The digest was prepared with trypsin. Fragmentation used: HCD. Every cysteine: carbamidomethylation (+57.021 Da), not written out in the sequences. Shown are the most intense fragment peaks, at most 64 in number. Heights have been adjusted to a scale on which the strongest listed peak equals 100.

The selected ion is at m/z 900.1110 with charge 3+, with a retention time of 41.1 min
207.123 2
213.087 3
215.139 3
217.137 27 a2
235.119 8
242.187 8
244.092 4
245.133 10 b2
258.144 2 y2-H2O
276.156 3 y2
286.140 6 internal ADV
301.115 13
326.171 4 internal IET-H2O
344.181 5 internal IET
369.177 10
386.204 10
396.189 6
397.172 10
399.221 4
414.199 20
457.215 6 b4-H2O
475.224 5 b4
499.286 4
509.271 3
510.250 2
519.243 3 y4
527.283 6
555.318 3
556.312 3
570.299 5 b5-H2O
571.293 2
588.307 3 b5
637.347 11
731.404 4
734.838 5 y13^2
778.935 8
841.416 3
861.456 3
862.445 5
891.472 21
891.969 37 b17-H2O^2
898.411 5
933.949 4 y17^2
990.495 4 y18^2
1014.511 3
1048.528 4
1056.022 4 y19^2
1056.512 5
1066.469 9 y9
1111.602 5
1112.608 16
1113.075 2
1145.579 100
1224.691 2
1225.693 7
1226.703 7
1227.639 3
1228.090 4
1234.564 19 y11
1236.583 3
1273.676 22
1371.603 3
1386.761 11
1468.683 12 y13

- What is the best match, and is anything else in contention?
  MIETLMLADVLPHPAPAYTDNEEK
Conf.: 99%

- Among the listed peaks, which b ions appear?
  b2, b4 and b5.

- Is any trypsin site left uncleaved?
  None present.